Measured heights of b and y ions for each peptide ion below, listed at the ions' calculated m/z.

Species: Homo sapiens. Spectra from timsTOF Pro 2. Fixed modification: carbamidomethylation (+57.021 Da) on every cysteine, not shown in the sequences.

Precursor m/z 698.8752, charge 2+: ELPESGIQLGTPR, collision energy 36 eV
272.172 56 y2
340.187 65 b3
430.241 21 y4
543.325 51 y5
671.383 83 y6
784.468 10 y7
841.489 54 y8
854.425 43 b8
928.521 54 y9
1057.564 76 y10
1154.616 100 y11

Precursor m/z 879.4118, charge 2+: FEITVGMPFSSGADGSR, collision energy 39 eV
277.118 85 b2
319.172 54 y3
390.202 88 b3
434.199 62 y4
491.250 73 b4
505.237 45 y5
590.318 44 b5
647.340 52 b6
649.290 10 y7
736.322 100 y8
778.380 64 b7
980.443 88 y10
1111.484 35 y11
1168.505 60 y12
1267.574 19 y13
1368.621 45 y14

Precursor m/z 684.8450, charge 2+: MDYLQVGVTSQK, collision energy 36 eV
410.138 10 b3
463.251 82 y4
523.222 100 b4
562.320 41 y5
619.341 51 y6
651.281 11 b5
718.409 71 y7
846.468 25 y8
906.439 14 b8
959.552 53 y9
1237.642 38 y11

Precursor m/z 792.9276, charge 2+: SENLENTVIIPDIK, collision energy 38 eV
217.082 54 b2
260.197 100 y2
331.125 69 b3
444.209 14 b4
472.277 85 y4
573.251 41 b5
585.361 62 y5
687.294 41 b6
698.445 26 y6
788.342 24 b7
797.513 73 y7
887.411 7 b8
898.561 26 y8
1000.495 51 b9
1012.604 33 y9
1113.579 17 b10
1141.646 70 y10
1254.730 44 y11
1368.773 37 y12

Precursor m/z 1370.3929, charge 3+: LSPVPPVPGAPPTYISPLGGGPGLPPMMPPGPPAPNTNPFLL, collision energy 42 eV
489.307 52 y4
603.350 40 y5
690.419 84 b7
915.493 65 y8
915.530 64 b10
1334.710 58 y13
1373.746 56 b14
1431.763 100 y14

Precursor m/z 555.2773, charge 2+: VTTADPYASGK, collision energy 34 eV
291.166 36 y3
362.203 54 y4
488.235 48 b5
525.267 46 y5
585.288 42 b6
622.320 100 y6
737.346 51 y7
808.384 65 y8
819.388 25 b8
909.431 34 y9
1010.479 12 y10

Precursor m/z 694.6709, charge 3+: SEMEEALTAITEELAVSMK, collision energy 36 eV
365.185 80 y3
535.291 14 y5
606.208 63 b5
648.375 100 y6
677.245 38 b6
777.417 68 y7
891.376 66 b8
906.460 97 y8
962.414 49 b9
1007.508 54 y9
1191.629 28 y11

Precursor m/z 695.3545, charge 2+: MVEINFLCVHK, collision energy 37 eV
284.172 44 y2
360.159 100 b3
383.240 47 y3
473.243 82 b4
543.271 43 y4
656.355 67 y5
803.423 67 y6
847.438 52 b7
917.466 40 y7
1030.550 67 y8
1159.593 61 y9

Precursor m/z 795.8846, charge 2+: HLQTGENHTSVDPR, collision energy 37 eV
272.172 97 y2
480.257 10 b4
537.278 23 b5
573.299 36 y5
674.347 61 y6
780.363 63 b7
811.406 81 y7
917.422 47 b8
1111.513 44 y10
1212.560 45 y11
1319.597 100 b12
1416.650 25 b13
1453.703 36 y13

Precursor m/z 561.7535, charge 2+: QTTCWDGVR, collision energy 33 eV
274.187 26 y2
331.161 26 b3
331.209 85 y3
446.236 89 y4
632.315 59 y5
792.298 22 b6
792.346 32 y6
893.393 100 y7
994.441 13 y8

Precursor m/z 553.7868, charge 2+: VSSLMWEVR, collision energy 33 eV
274.187 100 y2
387.224 55 b4
589.309 65 y4
704.344 57 b6
720.350 61 y5
833.434 88 y6
920.466 21 y7
1007.498 81 y8